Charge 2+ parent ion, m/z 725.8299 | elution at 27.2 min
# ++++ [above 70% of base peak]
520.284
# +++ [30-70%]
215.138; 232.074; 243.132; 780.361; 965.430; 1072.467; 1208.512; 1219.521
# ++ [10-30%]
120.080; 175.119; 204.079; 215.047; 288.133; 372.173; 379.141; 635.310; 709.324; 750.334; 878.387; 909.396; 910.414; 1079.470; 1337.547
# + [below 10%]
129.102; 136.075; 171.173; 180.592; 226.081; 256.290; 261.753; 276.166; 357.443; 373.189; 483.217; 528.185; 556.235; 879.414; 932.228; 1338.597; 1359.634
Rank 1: IEENSQDDPFTR (0.90)
Modifications: none
Bonds covered: 10 of 11
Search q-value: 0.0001
From protein: RNA polymerase-associated protein RTF1 homolog (rtfo-1, G5EBY0)
Location: 481-492
Order taken from the database: P9-F10
Fragment matches: 520.284 = y4, 243.132 = b2, 215.138 = a2, 1208.512 = y10, 965.430 = y8, 750.334 = y6, 878.387 = y7, 1079.470 = y9, 175.119 = y1, 120.080 = imm F, 635.310 = y5, 1337.547 = y11, 372.173 = b3, 276.166 = y2, 483.217 = y8^2

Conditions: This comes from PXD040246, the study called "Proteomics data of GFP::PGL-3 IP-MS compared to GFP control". In terms of species, the sample is from Caenorhabditis elegans. The sample: material: embryos; treatment: heat stress (26 °C); extract: GFP-Trap immunoprecipitation. Cleavage enzyme: trypsin. Spectra were recorded on Orbitrap Exploris 480 using HCD fragmentation.